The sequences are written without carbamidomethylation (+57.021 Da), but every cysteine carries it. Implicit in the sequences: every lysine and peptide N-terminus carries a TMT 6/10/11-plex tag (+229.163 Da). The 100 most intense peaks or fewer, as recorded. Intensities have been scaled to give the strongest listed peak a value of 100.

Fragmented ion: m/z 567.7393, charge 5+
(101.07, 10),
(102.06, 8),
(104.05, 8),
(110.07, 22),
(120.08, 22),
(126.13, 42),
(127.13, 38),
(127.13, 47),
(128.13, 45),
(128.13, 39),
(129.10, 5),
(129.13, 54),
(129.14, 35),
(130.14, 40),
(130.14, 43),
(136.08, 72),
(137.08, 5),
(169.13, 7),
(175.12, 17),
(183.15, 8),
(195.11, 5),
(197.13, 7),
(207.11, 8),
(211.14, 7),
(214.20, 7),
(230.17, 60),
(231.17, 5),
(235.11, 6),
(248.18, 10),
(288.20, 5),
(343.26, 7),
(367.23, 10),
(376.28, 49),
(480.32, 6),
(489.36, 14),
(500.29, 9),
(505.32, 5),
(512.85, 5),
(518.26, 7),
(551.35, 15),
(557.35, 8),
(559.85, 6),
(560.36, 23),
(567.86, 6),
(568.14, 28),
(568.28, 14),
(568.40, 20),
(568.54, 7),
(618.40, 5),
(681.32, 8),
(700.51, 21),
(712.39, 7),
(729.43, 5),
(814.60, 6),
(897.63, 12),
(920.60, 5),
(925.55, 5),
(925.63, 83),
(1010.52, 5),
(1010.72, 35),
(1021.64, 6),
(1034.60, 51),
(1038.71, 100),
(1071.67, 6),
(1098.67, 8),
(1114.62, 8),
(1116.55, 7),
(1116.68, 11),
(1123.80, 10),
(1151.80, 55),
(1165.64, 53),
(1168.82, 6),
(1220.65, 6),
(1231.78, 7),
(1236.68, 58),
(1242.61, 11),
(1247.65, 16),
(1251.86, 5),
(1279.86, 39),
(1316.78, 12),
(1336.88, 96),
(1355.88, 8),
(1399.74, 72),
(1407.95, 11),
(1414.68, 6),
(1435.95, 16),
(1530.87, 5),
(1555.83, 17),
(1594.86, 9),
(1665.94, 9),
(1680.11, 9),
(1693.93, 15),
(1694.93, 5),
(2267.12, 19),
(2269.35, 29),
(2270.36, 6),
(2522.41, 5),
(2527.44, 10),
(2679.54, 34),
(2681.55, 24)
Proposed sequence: LKPQLLQGVYAMGFNRPSK, probability 99%
Modified residues: only the fixed ones
Theoretical neutral mass: 2833.6609 Da
Precursor mass error: -0.3 ppm
Explained intensity: 70%
Backbone bonds with an ion: 13 of 18
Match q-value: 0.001
Observed mass: 2833.660 Da
Stretches of unproven order: P3-Q4, G13-R16, P17-S18
Peak annotations:
1038.71 → b5
1336.88 → b8
925.63 → b4
136.08 → immonium Y
1399.74 → y10
230.17 → intact tag
1236.68 → y9
1151.80 → b6
129.13 → reporter ion
1165.64 → y8
1034.60 → y7
376.28 → y1
127.13 → reporter ion
128.13 → reporter ion
130.14 → reporter ion
126.13 → reporter ion
130.14 → reporter ion
1279.86 → b7
128.13 → reporter ion
127.13 → reporter ion
1010.72 → a5
129.14 → reporter ion
560.36 → y3
120.08 → immonium F
700.51 → b2
1555.83 → y12
1435.95 → b9
897.63 → a4
1407.95 → a9
1123.80 → a6
101.07 → immonium Q
104.05 → immonium M
207.11 → internal YA-CO
712.39 → y17^3
343.26 → b1
235.11 → internal YA
137.08 → immonium Y isotope
231.17 → intact tag isotope
1251.86 → a7

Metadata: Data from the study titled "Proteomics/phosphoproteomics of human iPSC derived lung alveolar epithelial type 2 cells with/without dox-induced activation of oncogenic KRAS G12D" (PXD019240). organism=Homo sapiens. Conditions of this sample: strain: iPSC line with NKX2-1 GFP and SFTPC tdTomato reporters; material: iPSC-derived alveolar epithelial type 2 cells; genotype: doxycycline-inducible KRAS G12D in AAVS1; extract: whole proteome; tmt mix: doxycycline vs vehicle. Cleavage enzyme: trypsin. Data acquired on Q Exactive HF-X. Fragments with a clear isotope pattern were recalculated as singly charged ions.